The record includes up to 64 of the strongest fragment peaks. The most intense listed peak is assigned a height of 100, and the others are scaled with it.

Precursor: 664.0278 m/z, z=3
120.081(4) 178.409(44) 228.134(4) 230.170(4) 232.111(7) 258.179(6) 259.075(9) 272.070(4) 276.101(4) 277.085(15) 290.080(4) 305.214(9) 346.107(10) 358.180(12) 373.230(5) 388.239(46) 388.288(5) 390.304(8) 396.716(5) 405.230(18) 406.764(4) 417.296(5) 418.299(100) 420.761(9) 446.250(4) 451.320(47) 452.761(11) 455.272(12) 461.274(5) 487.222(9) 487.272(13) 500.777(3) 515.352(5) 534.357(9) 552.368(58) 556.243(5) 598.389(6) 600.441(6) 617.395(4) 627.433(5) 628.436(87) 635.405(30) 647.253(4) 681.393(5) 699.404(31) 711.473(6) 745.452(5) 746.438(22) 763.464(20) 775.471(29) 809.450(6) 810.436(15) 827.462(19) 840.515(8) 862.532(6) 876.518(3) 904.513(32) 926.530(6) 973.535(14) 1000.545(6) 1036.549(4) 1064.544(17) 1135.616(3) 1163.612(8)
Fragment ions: 418.299 b1, 628.436 b3, 552.368 y2, 451.320 y1, 904.513 b5, 699.404 y3, 635.405 y3-CH4SO, 775.471 b4, 763.464 y4-CH4SO, 827.462 y4, 405.230 y4-H2O(2+), 1064.544 b6, 277.085 int(M(+15.99)E), 810.436 y4-NH3, 358.180 int(PLM(+15.99)), 259.075 int(M(+15.99)E-H2O), 534.357 y2-H2O, 487.222 int(PLM(+15.99)E), 305.214 cleaved tag, 840.515 b5-CH4SO, 390.304 a1, 1163.612 b7, 600.441 a3, 862.532 y5-CH4SO, 711.473 b4-CH4SO, 926.530 y5, 809.450 y4-H2O, 1000.545 b6-CH4SO, 681.393 y3-H2O, 515.352 b2, 290.080 int(EC(+57.02)), 1036.549 a6, 647.253 int(PLM(+15.99)EC(+57.02)), 272.070 int(EC(+57.02)-H2O), 228.134 int(VQ), 276.101 int(QM(+15.99)), 1135.616 a7, 876.518 a5
Plausible peptides:
1. (+304.21)-LPLM(+15.99)EC(+57.02)VQM(+15.99)TK(+304.21) (99%)
Elemental formula: C73[13C]14H150N16[15N]4O25S3 | Precursor error: +1.1 ppm | Explained intensity: 72% | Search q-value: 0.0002 | Species: Homo sapiens | Neutral mass: 1989.062 Da

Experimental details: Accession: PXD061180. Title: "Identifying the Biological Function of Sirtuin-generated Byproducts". This one is from Homo sapiens. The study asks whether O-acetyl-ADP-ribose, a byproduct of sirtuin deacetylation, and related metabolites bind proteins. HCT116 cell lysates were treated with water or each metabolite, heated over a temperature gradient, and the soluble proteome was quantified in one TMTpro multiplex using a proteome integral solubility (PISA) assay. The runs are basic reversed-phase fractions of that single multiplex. Experimental condition: strain: HCT116; material: cell lysate; extract: soluble fraction after 48-58 °C heat gradient; multiplexed treatments: water control, O-acetyl-ADP-ribose, ADP-ribose, nicotinamide, NAD, AMP (1 mM each). Enzymatic digestion was performed using trypsin. The spectra come from Orbitrap Fusion Lumos, and fragmentation was by HCD.